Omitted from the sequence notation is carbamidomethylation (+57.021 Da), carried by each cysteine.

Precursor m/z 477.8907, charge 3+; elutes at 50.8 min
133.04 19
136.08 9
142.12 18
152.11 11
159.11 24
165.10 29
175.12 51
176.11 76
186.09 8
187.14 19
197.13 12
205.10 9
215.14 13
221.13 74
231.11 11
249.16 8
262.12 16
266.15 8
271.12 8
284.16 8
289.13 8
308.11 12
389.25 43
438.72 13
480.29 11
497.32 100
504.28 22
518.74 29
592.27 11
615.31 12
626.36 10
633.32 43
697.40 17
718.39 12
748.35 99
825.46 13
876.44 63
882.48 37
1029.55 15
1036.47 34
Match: FTFCKDEDTIR
Chance of being right: 0.99
Modified residues: only the fixed ones
Monoisotopic mass: 1430.6500 Da
Precursor mass error: +0.2 ppm
Matched intensity: 57%
Bonds covered: 8 of 10
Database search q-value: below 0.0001
Protein match: Aminotransferase ybdL (KK1_001388, A0A151SKA8)
Neutral mass: 1430.650 Da
Residues the ladder does not order: F1-T2, T9-I10
Identified fragments: 175.12 [y1] | 389.25 [y3] | 504.28 [y4] | 633.32 [y5] | 748.35 [y6] | 876.44 [y7] | 438.72 [y7 2+] | 1036.47 [y8] | 518.74 [y8 2+] | 592.27 [y9 2+] | 615.31 [y5-H2O] | 231.11 [b2-H2O] | 221.13 [a2] | 187.14 [internal-TI-CO] | 197.13 [internal-TI-H2O] | 215.14 [internal-TI] | 289.13 [internal-CK] | 308.11 [internal-FC] | 133.04 [imm. C(cam)]

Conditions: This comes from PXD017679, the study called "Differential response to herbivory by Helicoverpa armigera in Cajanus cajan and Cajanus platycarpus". Taxonomy: Cajanus cajan. Conditions of this sample: material: leaf. Digestion protease: trypsin. Tandem mass spectra were obtained on Q Exactive HF.